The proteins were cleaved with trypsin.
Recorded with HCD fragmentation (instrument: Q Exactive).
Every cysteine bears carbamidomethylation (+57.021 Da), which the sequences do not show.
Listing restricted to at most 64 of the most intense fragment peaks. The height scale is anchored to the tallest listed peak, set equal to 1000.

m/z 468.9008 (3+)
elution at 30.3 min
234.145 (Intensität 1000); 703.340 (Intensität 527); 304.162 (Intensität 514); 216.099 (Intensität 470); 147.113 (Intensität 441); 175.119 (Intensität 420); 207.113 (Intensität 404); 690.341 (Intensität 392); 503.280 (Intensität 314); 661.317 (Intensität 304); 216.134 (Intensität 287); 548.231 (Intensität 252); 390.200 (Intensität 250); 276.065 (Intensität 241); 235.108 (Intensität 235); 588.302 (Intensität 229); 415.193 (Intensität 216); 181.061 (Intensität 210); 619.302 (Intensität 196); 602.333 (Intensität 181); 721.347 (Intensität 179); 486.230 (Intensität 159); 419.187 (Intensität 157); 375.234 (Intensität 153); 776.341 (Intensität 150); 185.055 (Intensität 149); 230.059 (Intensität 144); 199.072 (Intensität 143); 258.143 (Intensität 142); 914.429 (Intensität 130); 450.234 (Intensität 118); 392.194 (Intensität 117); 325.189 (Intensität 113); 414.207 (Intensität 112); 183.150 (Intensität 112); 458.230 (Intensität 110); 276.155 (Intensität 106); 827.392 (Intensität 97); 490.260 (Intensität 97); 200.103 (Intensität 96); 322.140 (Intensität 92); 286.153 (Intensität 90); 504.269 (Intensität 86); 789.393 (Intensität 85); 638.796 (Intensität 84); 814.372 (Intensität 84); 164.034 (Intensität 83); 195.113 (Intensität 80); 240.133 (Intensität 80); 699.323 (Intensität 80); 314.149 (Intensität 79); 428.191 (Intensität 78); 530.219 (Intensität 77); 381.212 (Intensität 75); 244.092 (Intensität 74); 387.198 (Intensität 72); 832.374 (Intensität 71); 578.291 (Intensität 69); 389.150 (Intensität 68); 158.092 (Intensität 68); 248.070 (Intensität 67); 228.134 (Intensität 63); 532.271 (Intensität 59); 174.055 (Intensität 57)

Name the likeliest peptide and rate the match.
KGAAYSHAEDSIR - almost certain

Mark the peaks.
y1 = 175.119, y3 = 375.234, y4 = 490.260, y5 = 619.302, y6 = 690.341, y7 = 827.392, y7(2+) = 414.207, y8 = 914.429, y12(2+) = 638.796, b6 = 578.291, y1-17 = 158.092, b3-17 = 240.133